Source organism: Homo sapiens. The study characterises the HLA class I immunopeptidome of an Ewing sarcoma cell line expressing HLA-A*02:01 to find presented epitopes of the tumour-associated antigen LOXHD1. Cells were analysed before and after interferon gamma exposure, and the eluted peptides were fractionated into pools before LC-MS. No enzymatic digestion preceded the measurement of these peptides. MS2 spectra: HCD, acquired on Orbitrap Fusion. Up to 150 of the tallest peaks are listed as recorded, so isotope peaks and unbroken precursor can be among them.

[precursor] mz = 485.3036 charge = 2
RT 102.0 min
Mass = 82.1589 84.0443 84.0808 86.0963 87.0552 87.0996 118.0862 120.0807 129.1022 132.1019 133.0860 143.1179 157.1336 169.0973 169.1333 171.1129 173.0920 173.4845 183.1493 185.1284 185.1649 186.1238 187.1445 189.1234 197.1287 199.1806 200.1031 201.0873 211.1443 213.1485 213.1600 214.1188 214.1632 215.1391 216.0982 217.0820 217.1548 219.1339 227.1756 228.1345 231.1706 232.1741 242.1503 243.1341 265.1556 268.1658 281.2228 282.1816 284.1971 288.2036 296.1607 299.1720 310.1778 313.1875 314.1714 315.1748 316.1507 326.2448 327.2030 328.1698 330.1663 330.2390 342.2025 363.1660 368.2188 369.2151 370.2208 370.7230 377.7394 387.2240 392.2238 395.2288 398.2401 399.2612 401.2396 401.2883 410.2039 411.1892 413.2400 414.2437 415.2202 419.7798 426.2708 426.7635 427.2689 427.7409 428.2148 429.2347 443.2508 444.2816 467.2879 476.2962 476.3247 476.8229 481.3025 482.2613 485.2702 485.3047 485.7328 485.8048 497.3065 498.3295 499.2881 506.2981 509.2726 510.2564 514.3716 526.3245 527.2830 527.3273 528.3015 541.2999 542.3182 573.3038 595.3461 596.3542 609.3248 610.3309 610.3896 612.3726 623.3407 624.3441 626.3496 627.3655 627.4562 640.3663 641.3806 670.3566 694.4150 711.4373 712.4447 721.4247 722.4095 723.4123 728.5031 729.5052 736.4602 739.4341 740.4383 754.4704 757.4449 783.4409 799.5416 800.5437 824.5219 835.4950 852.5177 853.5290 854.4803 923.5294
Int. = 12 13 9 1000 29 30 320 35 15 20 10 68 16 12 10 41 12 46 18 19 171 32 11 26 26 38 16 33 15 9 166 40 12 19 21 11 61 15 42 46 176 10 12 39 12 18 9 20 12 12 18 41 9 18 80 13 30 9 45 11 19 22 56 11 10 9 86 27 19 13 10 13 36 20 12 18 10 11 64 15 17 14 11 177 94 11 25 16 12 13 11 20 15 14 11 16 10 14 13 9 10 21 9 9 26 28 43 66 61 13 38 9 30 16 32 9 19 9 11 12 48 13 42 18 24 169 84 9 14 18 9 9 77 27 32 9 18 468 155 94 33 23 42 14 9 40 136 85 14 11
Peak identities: 118.0862 y1 +V | 231.1706 y2 +L | 330.2390 y3 +V | 444.2816 y4 +N | 757.4449 y7 +EAL | 213.1600 b2 +VL | 342.2025 b3 +E | 413.2400 b4 +A | 526.3245 b5 +L | 640.3663 b6 +N | 739.4341 b7 +V | 852.5177 b8 +L | 426.2708 y4-H2O | 395.2288 b4-H2O | 623.3407 b6-NH3 | 721.4247 b7-H2O | 722.4095 b7-NH3 | 835.4950 b8-NH3 | 185.1649 a2 | 498.3295 a5 | 612.3726 a6 | 711.4373 a7 | 824.5219 a8 | 476.2962 parent-H2O++ | 485.3047 parent++ | 157.1336 internal AL-CO | 173.0920 internal EA-CO | 185.1284 internal AL | 186.1238 internal NV-CO | 201.0873 internal EA | 214.1188 internal NV | 215.1391 internal LE-CO | 228.1345 internal LN | 243.1341 internal LE | 296.1607 internal LEA-H2O | 299.1720 internal ALN | 314.1714 internal LEA | 327.2030 internal LNV | 398.2401 internal ALNV | 428.2148 internal EALN | 84.0443 imm E-H2O | 86.0963 imm L/I | 87.0552 imm N | 87.0996 imm L/I isotope | 214.1632 b2 isotope | 232.1741 y2 isotope | 315.1748 internal LEA isotope | 414.2437 b4 isotope | 485.8048 parent++ isotope | 527.3273 b5 isotope | 624.3441 b6-NH3 isotope | 712.4447 a7 isotope | 723.4123 b7-NH3 isotope | 740.4383 b7 isotope
Rank 1: VLEALNVLV (high, 99%)
PTMs: none | Calculated monoisotopic mass: 968.5906 Da | Mass error: +2.1 ppm | Protein match: Ubiquitin/ISG15-conjugating enzyme E2 L6 (UBE2L6, O14933) | Position in protein: 104-112 | Measured neutral mass: 968.593 Da | Stretches of unproven order: V1-L2
Likely interfering peptide: SQFPLPLAV, 2+, precursor 486.28. Ions: 189.1234 y2 | 216.0982 b2 | 363.1660 b3 | 399.2612 y4 | 573.3038 b5 | 670.3566 b6 | 783.4409 b7 | 854.4803 b8